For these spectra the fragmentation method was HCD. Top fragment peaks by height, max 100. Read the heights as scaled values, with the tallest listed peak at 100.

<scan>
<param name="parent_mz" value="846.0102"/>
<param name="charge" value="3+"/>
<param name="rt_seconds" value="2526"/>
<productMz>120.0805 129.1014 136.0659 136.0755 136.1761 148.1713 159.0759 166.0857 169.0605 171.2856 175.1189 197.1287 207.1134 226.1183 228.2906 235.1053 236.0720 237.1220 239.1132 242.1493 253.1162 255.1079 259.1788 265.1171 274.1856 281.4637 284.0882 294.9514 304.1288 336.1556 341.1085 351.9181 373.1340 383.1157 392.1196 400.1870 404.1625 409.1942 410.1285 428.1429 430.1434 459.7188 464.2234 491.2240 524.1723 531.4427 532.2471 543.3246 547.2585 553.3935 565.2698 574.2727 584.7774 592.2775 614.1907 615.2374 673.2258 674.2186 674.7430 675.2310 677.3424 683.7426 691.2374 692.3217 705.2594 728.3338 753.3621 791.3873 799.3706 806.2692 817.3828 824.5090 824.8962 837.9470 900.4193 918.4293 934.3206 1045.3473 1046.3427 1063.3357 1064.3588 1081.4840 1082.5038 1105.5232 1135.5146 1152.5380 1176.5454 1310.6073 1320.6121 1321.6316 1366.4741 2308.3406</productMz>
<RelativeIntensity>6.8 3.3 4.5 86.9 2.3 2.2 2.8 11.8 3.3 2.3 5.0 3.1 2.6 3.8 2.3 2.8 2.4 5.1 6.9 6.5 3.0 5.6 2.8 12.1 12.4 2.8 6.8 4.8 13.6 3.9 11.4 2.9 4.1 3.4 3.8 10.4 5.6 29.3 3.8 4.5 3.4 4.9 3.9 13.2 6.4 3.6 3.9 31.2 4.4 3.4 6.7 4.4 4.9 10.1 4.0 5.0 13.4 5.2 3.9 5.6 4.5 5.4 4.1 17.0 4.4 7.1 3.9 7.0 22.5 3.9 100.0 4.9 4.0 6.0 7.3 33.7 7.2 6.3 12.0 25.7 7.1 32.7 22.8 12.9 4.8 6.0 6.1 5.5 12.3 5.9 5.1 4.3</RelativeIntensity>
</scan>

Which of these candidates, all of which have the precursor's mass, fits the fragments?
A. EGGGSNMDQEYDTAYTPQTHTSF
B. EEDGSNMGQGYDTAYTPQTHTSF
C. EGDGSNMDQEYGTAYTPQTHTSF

C. Matches among the b and y ions: 10 for A, 10 for B and 14 for C.

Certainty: 0.99
Ions assigned: y1 (166.0857) | y2 (253.1162) | y4 (491.2240) | y5 (592.2775) | y7 (817.3828) | y7(2+) (409.1942) | y8 (918.4293) | y8(2+) (459.7188) | y9 (1081.4840) | y10 (1152.5380) | y12 (1310.6073) | b7 (691.2374) | b8 (806.2692) | b9 (934.3206) | y2-18 (235.1053) | y3-18 (336.1556) | y5-18 (574.2727) | y7-18 (799.3706) | y7-18(2+) (400.1870) | y8-18 (900.4193) | y9-18(2+) (532.2471) | y10-17 (1135.5146) | y13-18(2+) (728.3338) | b2-18 (169.0605) | b3-18 (284.0882) | b4-18 (341.1085) | b5-18 (428.1429) | b7-18 (673.2258) | b7-17 (674.2186) | b10-18 (1045.3473) | b10-17 (1046.3427) | b13-18 (1366.4741) | a2 (159.0759) | internal PQ (226.1183) | internal YT-28 (237.1220) | internal TH (239.1132) | internal YT (265.1171) | internal DQE (373.1340) | internal PQTH (464.2234) | internal PQTHT (565.2698) | immonium F (120.0805) | immonium Y (136.0755)